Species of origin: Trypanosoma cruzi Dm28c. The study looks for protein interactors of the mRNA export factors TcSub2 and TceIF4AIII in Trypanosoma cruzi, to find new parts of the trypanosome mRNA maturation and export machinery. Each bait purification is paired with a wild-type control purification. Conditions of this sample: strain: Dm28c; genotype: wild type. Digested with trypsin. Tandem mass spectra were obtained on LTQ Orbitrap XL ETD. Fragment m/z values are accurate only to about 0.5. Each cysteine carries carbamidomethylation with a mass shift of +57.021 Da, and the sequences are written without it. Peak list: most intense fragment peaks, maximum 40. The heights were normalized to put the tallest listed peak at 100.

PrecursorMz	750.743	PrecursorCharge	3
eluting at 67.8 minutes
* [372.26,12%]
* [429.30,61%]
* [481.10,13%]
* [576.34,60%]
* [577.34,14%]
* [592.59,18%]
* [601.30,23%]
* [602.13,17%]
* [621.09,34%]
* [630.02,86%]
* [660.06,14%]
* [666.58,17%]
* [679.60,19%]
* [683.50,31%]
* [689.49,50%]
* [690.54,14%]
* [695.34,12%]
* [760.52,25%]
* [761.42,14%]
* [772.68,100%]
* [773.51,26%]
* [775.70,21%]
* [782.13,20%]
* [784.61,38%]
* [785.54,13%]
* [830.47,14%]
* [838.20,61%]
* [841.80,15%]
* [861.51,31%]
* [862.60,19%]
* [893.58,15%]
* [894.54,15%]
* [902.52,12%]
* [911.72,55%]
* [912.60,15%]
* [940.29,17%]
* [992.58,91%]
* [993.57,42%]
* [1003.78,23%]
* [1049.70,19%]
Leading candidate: LIGDVANPLVGPDGATAIFGPQK
P(correct): 99%
Mods: none
Chemical formula: C102H164N26O31
Matched intensity: 79%
Cleavages seen: 12 of 22
Protein: Glycerate kinase (TCDM_06036, V5AXK4)
Location: 266-288
Species: Trypanosoma cruzi
Measured neutral mass: 2249.207 Da
Residues the ladder does not order: L1-A6, P8-L9, P12-G14, P21-K23
Fragment assignments:
* [372.26,12%] "y3"
* [429.30,61%] "y4"
* [481.10,13%] "unassigned"
* [576.34,60%] "y5"
* [577.34,14%] "y5 iso1"
* [592.59,18%] "unassigned"
* [601.30,23%] "y12^2"
* [602.13,17%] "unassigned"
* [621.09,34%] "unassigned"
* [630.02,86%] "y13^2"
* [660.06,14%] "b14^2"
* [666.58,17%] "unassigned"
* [679.60,19%] "y14^2"
* [683.50,31%] "b7"
* [689.49,50%] "y6"
* [690.54,14%] "y6 iso1"
* [695.34,12%] "b15^2"
* [760.52,25%] "y7"
* [761.42,14%] "y7 iso1"
* [772.68,100%] "b17-H2O^2"
* [773.51,26%] "unassigned"
* [775.70,21%] "unassigned"
* [782.13,20%] "unassigned"
* [784.61,38%] "y16^2"
* [785.54,13%] "unassigned"
* [830.47,14%] "unassigned"
* [838.20,61%] "b18^2"
* [841.80,15%] "y17^2"
* [861.51,31%] "y8"
* [862.60,19%] "y8 iso1"
* [893.58,15%] "b9"
* [894.54,15%] "unassigned"
* [902.52,12%] "b19-H2O^2"
* [911.72,55%] "b19^2"
* [912.60,15%] "unassigned"
* [940.29,17%] "b20^2"
* [992.58,91%] "b10"
* [993.57,42%] "b10 iso1"
* [1003.78,23%] "unassigned"
* [1049.70,19%] "b11"